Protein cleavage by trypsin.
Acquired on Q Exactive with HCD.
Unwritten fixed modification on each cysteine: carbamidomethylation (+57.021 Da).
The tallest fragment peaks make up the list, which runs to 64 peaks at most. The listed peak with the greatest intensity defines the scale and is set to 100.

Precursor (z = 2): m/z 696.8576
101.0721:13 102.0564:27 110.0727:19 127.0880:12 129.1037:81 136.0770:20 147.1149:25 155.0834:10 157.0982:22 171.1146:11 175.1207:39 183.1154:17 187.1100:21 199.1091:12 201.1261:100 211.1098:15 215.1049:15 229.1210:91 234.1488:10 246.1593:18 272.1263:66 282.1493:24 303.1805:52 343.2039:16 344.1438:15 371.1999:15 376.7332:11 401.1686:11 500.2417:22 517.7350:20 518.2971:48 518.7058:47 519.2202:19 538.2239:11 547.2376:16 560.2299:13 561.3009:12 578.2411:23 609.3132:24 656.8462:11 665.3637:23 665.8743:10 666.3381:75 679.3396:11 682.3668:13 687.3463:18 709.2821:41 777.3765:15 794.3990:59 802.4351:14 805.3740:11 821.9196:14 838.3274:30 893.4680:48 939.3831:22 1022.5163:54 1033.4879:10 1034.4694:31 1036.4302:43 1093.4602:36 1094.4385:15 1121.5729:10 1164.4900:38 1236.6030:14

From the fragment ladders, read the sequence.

The neutral mass calculated from the precursor m/z 696.8576 and charge 2+ is 1391.701 Da.

With water plus a proton (19.018) as the starting point, the y ladder from the C-terminus reads:
y1 175.1207: +156.1029 = R
y2 246.1593: +71.0386 = A
y ion 609.3132: +363.1539 = an open gap
y ion 666.3381: +57.0249 = G
y ion 794.3990: +128.0609 = Q
y ion 893.4680: +99.0690 = V
y ion 1022.5163: +129.0483 = E
y ion 1121.5729: +99.0566 = V
y ion 1236.6030: +115.0301 = D
Going from the last y ion to the whole peptide (MH+): 156.10 = tentatively R, or G + V, order unknown

From a start of one proton (1.007), the b ions read from the N-terminal end:
b ion 157.0982: +156.0909 = tentatively R, or G + V, order unknown
b ion 272.1263: +115.0281 = D
b ion 371.1999: +99.0736 = V
b ion 500.2417: +129.0418 = E

So far the sequence reads [156.0909 Da]DVEVQG[363.1539 Da]AR, with masses in place of the unread parts.

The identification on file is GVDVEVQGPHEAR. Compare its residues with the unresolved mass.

156.0909 = GV (calculated 156.090)
363.1539 = PHE (calculated 363.154)
Calculated mass 1391.679 Da; observed 1391.701 Da.

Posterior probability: 99%
Fragment annotation: 101.0721 imm Q, 102.0564 imm E, 110.0727 imm H, 129.1037 a2, 157.0982 b2, 175.1207 y1, 246.1593 y2, 272.1263 b3, 343.2039 a4, 371.1999 b4, 500.2417 b5, 561.3009 y10++, 609.3132 y5, 666.3381 y6, 777.3765 y7-NH3, 794.3990 y7, 893.4680 y8, 1022.5163 y9, 1121.5729 y10, 1236.6030 y11